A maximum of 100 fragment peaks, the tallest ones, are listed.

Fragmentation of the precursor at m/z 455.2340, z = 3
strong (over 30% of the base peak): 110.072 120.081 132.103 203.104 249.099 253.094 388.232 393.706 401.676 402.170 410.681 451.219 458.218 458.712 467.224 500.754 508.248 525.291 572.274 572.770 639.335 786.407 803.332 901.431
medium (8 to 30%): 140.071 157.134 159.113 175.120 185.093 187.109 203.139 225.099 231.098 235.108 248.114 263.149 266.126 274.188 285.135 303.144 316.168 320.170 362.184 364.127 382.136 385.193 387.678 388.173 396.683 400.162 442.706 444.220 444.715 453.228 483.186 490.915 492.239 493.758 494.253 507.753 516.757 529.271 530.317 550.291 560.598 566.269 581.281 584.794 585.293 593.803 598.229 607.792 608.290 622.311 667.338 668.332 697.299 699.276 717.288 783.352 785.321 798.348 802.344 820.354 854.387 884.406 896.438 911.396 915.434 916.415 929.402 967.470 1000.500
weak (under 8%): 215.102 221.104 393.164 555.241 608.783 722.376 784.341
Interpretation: QHLC(cam)GSHLVEAL
Confidence: 0.99
Modifications: carbamidomethylation on C4; Elemental formula: C58H94N18O18S; Monoisotopic mass: 1362.6714 Da; Mass error: +6.4 ppm; Share of listed intensity explained: 44%; Protein: Insulin-2 (Ins2, P01326); Species: Mus musculus; Neutral mass: 1362.680 Da; Order taken from the database: Q1-H2, L3-H7
Assignments:
* 132.103 = y1
* 203.139 = y2
* 266.126 = b2
* 820.354 = b7
* 410.681 = b7++
* 467.224 = b8++
* 516.757 = b9++
* 581.281 = b10++
* 967.470 = y9-H2O
* 248.114 = b2-H2O
* 249.099 = b2-NH3
* 362.184 = b3-NH3
* 802.344 = b7-H2O
* 803.332 = b7-NH3
* 401.676 = b7-H2O++
* 402.170 = b7-NH3++
* 915.434 = b8-H2O
* 916.415 = b8-NH3
* 458.218 = b8-H2O++
* 458.712 = b8-NH3++
* 507.753 = b9-H2O++
* 508.248 = b9-NH3++
* 572.274 = b10-H2O++
* 572.770 = b10-NH3++
* 607.792 = b11-H2O++
* 608.290 = b11-NH3++
* 225.099 = internal SH
* 110.072 = immonium H

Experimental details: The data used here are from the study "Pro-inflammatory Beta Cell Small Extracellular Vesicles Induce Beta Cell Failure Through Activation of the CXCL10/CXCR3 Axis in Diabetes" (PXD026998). In terms of species, the sample is from Mus musculus. Experimental condition: strain: MIN6; material: small extracellular vesicles from beta cells. Digest: trypsin. Acquisition details: instrument Orbitrap Fusion Lumos, fragmentation HCD.